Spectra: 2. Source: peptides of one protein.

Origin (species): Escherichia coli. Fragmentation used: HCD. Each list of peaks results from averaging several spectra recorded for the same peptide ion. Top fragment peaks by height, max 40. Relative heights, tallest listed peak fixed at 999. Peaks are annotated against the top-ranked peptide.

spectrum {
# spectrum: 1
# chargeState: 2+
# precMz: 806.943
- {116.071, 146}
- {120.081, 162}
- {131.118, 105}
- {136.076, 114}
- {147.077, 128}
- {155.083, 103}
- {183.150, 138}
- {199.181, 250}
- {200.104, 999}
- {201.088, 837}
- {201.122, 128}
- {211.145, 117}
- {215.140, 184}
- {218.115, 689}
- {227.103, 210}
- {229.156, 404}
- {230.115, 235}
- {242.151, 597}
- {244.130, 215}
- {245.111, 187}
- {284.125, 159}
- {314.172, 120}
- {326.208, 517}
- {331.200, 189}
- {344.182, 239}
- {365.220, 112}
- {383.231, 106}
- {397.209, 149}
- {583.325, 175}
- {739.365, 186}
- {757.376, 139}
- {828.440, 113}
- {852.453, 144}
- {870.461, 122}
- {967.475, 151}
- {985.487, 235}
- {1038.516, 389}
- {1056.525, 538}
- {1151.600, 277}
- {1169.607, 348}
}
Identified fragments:
200.104: y2-H2O
201.088: y2-NH3
218.115: y2
230.115: b3
242.151: internal LQ
314.172: y3-NH3
331.200: y3
739.365: b8-H2O
757.376: b8
852.453: b9-H2O
870.461: b9
967.475: b10-H2O
985.487: b10
1038.516: b11-H2O
1056.525: b11
1151.600: b12-H2O
1169.607: b12
Proposed peptide: AGTGIDELLDAILLQA (almost certain)

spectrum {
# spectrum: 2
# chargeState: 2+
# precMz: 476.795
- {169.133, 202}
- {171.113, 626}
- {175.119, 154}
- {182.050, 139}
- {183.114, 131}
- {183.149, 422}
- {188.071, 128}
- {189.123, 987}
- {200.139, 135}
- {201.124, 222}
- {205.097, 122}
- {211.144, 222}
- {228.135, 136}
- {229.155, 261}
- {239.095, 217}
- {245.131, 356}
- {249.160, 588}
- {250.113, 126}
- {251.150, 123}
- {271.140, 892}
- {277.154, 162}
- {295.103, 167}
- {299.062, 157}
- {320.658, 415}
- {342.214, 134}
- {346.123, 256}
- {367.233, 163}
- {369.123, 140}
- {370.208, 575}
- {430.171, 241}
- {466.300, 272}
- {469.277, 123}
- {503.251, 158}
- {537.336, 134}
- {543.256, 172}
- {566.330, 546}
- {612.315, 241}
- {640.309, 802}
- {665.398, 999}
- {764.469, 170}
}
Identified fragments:
171.113: y2-H2O
189.123: y2
271.140: b3
342.214: a4
370.208: b4
466.300: internal PVVVA
566.330: b6
665.398: b7
764.469: b8
Proposed peptide: AAQVPVVVAV (almost certain)

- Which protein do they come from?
  Translation initiation factor IF-2 (infB, P0A705).

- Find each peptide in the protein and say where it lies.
  AAQVPVVVAV (488-497), AGTGIDELLDAILLQA (537-552).

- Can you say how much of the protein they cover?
  Coverage 3% (26/890 residues).